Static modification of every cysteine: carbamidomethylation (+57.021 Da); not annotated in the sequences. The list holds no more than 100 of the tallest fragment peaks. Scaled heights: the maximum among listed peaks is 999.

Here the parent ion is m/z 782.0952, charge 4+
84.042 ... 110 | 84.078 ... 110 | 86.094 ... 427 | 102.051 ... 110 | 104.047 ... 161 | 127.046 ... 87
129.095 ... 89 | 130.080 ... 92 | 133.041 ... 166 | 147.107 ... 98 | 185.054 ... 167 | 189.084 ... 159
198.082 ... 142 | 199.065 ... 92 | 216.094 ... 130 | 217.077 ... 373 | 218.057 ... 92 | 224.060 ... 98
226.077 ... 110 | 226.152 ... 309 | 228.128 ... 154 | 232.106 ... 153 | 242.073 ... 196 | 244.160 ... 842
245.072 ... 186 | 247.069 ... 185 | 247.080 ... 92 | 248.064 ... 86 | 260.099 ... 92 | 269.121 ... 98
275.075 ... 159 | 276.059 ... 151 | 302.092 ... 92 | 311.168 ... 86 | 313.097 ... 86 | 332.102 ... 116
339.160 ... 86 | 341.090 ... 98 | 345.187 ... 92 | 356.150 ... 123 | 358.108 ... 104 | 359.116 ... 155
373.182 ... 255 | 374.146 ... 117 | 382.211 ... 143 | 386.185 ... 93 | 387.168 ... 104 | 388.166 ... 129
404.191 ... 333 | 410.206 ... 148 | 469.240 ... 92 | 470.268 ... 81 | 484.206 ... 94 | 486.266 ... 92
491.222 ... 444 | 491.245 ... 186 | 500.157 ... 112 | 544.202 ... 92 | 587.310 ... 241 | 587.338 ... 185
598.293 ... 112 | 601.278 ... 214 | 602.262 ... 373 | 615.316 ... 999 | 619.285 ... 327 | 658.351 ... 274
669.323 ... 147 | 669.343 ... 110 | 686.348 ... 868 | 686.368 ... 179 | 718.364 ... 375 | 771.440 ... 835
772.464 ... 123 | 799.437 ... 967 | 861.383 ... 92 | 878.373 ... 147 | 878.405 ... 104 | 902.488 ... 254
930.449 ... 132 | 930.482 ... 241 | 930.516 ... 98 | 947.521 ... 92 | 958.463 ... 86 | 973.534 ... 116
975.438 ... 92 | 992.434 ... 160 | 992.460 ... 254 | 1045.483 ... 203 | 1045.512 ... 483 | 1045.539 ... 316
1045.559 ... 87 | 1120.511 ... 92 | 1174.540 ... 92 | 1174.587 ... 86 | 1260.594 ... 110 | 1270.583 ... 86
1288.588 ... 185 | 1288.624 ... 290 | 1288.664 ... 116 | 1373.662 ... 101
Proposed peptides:
  SERLEALMDEGGLADCGNSQNCVQSCPK: 99%
Mods: only the fixed ones | Formula: C122H201N39O49S4 | Mass error: +6.4 ppm | Explained intensity: 48% | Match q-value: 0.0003 | Source protein: Succinate dehydrogenase iron-sulfur subunit (sdhB, P08066) | Organism: Bacillus subtilis
Peak labels:
86.094,imm L/I
189.084,a2
332.102,int CGN
345.187,a3
356.150,b3-NH3
373.182,b3
386.185,y3-H2O
387.168,y3-NH3
388.166,int CVQ
404.191,y3
469.240,b4-NH3
486.266,b4
491.222,y4
598.293,b5-NH3
601.278,y5-H2O
602.262,y5-NH3
615.316,b5
619.285,y5
658.351,a6
669.323,b6-NH3
686.348,b6
718.364,y6
771.440,a7
799.437,b7
878.373,y7
930.482,b8
992.434,y8
1045.512,b9
1174.540,b10
1260.594,a12
1270.583,b12-H2O
1288.588,b12

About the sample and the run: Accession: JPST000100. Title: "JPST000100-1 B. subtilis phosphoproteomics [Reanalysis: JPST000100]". organism=Bacillus subtilis. The sample: extract: phosphopeptide enrichment. The digestion used trypsin. These spectra were measured on TripleTOF 5600.